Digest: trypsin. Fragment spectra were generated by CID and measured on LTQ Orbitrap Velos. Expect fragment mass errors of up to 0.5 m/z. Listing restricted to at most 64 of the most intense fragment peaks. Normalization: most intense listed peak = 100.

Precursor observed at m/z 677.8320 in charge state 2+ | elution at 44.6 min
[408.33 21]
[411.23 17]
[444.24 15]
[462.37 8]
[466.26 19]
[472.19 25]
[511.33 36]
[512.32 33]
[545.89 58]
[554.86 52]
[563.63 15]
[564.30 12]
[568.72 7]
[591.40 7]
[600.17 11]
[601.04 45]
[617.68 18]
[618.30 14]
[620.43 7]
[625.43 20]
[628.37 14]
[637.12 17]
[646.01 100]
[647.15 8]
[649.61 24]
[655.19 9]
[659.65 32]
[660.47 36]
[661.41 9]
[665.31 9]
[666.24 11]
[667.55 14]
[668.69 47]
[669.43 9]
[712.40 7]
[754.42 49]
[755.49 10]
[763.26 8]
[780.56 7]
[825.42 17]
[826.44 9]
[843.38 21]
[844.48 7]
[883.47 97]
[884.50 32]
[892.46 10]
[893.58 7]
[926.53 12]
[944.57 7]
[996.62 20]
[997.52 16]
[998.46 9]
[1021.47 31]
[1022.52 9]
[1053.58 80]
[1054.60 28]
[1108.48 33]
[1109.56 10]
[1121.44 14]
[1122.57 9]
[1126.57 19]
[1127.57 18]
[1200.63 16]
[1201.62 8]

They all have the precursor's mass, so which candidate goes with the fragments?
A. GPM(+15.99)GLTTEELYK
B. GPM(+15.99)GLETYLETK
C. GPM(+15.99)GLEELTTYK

Result: C, GPM(+15.99)GLEELTTYK. Matched b and y fragment ions: 7 for A, 8 for B and 13 for C.

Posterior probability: 99%
Peaks accounted for: 411.23 (y3) | 512.32 (y4) | 625.43 (y5) | 754.42 (y6) | 883.47 (y7) | 996.62 (y8) | 1053.58 (y9) | 1200.63 (y10) | 601.04 (y10^2) | 649.61 (y11^2) | 472.19 (b5) | 843.38 (b8) | 944.57 (b9) | 712.40 (b7-H2O) | 825.42 (b8-H2O) | 926.53 (b9-H2O) | 444.24 (a5) | 668.69 (precursor-H2O^2) | 755.49 (y6 isotope) | 826.44 (b8-H2O isotope) | 844.48 (b8 isotope) | 884.50 (y7 isotope) | 997.52 (y8 isotope) | 1054.60 (y9 isotope) | 1201.62 (y10 isotope)